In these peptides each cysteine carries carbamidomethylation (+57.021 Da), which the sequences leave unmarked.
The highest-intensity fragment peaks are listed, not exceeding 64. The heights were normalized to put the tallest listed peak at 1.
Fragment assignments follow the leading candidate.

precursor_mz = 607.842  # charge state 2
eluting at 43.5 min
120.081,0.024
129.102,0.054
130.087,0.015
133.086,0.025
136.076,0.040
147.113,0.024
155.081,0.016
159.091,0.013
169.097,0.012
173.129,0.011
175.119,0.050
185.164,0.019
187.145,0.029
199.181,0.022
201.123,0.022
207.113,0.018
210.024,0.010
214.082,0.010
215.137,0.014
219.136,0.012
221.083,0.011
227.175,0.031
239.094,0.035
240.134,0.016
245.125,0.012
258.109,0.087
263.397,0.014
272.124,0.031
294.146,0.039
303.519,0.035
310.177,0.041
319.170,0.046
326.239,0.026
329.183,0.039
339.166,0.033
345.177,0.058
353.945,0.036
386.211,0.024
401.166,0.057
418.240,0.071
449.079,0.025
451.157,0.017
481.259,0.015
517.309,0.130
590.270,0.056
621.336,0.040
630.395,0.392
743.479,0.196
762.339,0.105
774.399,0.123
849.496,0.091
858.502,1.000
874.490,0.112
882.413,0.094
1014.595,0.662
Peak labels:
- y8, 858.502
- y10, 1014.595
- y6, 630.395
- y7, 743.479
- y5, 517.309
- b3, 258.109
- y4, 418.240
- internal EGVD, 401.166
- y1, 175.119
- y3, 319.170
- b4-H2O, 339.166
- internal GVD, 272.124
- internal LL, 227.175
- internal LL-CO, 199.181
- y2-NH3, 245.125
Possible peptides: {"AEGVDLLVVGSR": "near certain, 99%"}
Calculated mass: 1213.6667 Da | Matched intensity: 67% | Species: Chlamydomonas reinhardtii | Neutral mass: 1213.669 Da | Order taken from the database: A1-E2, G10-S11

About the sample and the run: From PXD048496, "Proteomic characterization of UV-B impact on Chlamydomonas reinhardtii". Sample from Chlamydomonas reinhardtii. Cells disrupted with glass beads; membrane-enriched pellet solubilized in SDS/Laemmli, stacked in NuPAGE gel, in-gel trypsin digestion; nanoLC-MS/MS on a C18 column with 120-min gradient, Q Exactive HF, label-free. The sample: material: cells, membrane-enriched pellet; treatment: control (UV-B blocked); time: 16 h; medium: High Salt Medium. Enzyme used for proteolysis: trypsin. The instrument was Q Exactive HF.